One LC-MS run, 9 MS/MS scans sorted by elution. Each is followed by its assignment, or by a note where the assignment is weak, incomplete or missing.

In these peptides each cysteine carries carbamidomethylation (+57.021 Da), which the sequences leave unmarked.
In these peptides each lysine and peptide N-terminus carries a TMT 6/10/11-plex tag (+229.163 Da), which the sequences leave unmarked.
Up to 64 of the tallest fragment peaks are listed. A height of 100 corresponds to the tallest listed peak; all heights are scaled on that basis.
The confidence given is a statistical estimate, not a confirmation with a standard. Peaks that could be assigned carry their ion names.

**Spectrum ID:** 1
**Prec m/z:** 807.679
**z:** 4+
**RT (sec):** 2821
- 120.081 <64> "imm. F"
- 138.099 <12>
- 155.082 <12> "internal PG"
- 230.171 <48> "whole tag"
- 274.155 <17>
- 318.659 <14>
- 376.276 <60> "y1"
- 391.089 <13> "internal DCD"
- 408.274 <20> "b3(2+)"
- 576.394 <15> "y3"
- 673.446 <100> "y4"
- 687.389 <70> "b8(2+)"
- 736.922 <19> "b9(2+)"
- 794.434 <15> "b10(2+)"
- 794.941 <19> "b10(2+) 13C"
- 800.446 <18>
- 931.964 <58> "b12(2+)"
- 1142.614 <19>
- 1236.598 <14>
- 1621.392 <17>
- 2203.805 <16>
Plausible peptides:
  LKDQETAEVDCDPGFISSTPSIK at M+3, probability 0.90
Mods: only the fixed ones; Theoretical neutral mass: 3223.6891 Da; Backbone bonds with an ion: 8 of 22

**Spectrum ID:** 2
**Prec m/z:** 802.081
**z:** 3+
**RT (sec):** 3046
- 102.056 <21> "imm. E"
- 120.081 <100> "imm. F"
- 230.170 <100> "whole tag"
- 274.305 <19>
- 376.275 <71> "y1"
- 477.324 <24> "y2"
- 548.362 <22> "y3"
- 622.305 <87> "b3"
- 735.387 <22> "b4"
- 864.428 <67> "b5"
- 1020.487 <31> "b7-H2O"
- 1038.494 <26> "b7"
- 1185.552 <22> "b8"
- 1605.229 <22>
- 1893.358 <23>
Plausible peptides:
  NYDLESSFVGVSSQNATK, probability 0.90
Mods: only the fixed ones; Theoretical neutral mass: 2403.2324 Da; Backbone bonds with an ion: 8 of 17

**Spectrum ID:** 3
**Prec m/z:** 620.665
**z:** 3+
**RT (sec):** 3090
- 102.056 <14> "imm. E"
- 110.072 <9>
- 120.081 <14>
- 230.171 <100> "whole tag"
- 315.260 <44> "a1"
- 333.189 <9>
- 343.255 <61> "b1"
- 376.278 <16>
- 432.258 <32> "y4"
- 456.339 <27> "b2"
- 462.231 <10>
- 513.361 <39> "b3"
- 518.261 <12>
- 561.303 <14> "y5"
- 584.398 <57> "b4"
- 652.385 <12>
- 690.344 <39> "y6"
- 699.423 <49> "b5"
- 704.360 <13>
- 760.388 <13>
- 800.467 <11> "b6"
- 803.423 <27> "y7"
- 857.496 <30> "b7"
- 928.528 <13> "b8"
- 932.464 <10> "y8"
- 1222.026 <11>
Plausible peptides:
  ILGADTGAELEETGRV, probability 0.99
Mods: only the fixed ones; Theoretical neutral mass: 1858.9839 Da; Backbone bonds with an ion: 12 of 15

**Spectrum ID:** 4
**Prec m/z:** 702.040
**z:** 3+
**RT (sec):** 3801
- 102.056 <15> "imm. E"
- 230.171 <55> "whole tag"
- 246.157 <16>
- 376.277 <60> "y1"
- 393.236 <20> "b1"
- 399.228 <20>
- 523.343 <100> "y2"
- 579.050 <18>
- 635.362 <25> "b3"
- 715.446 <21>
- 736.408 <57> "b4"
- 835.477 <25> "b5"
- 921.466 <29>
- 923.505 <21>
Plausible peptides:
  YIETVSEGAESSVFK, probability 0.90
Mods: only the fixed ones; Theoretical neutral mass: 2103.1141 Da; Backbone bonds with an ion: 6 of 14

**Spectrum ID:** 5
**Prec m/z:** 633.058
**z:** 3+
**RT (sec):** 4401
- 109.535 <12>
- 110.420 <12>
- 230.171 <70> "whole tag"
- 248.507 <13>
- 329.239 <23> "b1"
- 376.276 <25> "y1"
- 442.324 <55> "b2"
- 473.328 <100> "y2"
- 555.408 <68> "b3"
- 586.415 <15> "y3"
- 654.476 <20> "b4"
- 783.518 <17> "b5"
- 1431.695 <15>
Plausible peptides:
  VILVEGPSGDLIPK at M+2, probability 0.99
Mods: only the fixed ones; Theoretical neutral mass: 1894.1545 Da; Backbone bonds with an ion: 8 of 13

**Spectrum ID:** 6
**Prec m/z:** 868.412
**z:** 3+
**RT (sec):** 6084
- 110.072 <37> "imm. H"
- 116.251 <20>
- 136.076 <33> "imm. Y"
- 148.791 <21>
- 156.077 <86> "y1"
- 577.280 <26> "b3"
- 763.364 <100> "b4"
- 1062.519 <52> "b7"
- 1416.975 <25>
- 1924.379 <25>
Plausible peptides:
  EMSWIADTYANTIAHTDINAH, probability 0.60

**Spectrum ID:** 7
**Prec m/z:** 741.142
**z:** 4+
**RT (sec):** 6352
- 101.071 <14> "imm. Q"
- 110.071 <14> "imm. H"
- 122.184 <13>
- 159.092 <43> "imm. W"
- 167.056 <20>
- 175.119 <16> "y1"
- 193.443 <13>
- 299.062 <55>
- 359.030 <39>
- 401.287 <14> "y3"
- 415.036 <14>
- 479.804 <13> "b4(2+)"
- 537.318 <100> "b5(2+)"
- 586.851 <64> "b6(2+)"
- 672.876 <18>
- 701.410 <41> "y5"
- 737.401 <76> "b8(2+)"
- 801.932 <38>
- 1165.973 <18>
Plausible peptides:
  EKLEDVWDQLSNQTDHYLLR at M+1, probability 0.85
Mods: only the fixed ones; Theoretical neutral mass: 2959.5445 Da; Backbone bonds with an ion: 7 of 19

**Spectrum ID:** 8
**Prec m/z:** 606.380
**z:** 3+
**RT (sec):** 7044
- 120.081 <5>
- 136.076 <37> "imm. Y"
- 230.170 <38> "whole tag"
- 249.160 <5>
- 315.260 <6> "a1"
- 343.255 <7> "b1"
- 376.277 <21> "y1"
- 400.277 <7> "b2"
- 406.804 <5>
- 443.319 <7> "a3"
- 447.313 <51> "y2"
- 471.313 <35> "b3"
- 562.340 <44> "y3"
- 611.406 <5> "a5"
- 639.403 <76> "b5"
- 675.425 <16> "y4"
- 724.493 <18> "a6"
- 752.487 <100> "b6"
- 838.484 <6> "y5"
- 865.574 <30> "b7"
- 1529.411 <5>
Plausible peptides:
  IGAPALLLYIDAK at M+1, probability 0.99
Mods: only the fixed ones; Theoretical neutral mass: 1815.1276 Da; Backbone bonds with an ion: 11 of 12

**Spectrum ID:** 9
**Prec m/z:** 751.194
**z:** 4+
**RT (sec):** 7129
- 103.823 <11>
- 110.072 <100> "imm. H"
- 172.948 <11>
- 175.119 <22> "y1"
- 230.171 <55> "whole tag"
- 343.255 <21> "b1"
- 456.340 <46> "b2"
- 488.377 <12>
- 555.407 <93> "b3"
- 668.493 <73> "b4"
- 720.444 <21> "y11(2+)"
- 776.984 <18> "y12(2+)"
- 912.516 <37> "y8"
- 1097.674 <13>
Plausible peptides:
  LLVIPTDGSHWLGLKPIVEELGR at M+1, probability 0.90
Mods: only the fixed ones; Theoretical neutral mass: 2999.7578 Da; Backbone bonds with an ion: 8 of 22

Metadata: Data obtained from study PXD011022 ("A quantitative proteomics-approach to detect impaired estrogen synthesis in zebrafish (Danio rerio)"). The sample was obtained from Danio rerio. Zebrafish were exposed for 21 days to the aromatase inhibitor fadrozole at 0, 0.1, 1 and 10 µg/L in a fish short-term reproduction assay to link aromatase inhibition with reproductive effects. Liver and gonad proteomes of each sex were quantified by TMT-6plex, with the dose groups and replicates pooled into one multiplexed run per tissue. Tissue homogenized in urea/thiourea/CHAPS/TEAB; TCEP reduction, iodoacetamide alkylation, overnight trypsin digestion; TMT-6plex labelling and pooling; nanoLC gradient 5–95% acetonitrile, data-dependent acquisition on Q Exactive. The sample: material: liver; time: 21 days exposure. The digestion used trypsin. Instrument: Q Exactive.